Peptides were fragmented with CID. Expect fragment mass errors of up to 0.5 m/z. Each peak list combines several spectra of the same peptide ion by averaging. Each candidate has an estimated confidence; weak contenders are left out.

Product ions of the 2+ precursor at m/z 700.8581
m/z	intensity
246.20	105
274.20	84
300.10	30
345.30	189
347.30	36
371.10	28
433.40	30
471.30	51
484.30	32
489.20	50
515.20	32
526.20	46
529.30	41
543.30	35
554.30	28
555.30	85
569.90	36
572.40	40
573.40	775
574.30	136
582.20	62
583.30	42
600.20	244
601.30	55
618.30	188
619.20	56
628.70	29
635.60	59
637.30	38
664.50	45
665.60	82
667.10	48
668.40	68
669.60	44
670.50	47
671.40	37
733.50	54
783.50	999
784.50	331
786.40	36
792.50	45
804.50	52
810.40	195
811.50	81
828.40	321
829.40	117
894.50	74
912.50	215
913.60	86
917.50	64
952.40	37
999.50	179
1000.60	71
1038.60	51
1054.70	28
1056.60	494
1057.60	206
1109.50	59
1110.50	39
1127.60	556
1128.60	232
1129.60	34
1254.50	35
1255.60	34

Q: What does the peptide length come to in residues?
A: Length: 13 residues.

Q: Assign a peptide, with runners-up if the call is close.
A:
- C(cam)LAGSEPIPESLK (99%)

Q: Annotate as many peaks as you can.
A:
246.20,a2
274.20,b2
345.30,b3
347.30,y3
471.30,b5-H2O
489.20,b5
555.30,y5-H2O or y11-H2O^2
573.40,y5
574.30,y5 isotope
600.20,b6-H2O
601.30,b6-H2O isotope
618.30,b6
619.20,b6 isotope
668.40,y6-H2O
783.50,y7
784.50,y7 isotope
810.40,b8-H2O
811.50,b8-H2O isotope
828.40,b8
829.40,b8 isotope
894.50,y8-H2O
912.50,y8
913.60,y8 isotope
999.50,y9
1000.60,y9 isotope
1038.60,y10-H2O
1056.60,y10
1057.60,y10 isotope
1127.60,y11
1128.60,y11 isotope
1254.50,b12
1255.60,b12 isotope

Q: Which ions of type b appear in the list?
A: b2, b3, b5, b6, b8 and b12.

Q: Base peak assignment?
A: For m/z 783.50, the assignment is y7: the last 7 residues (PIPESLK), charge 1+.

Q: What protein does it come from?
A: Uncharacterized protein YbiB (ybiB, P30177), residues 281 to 293.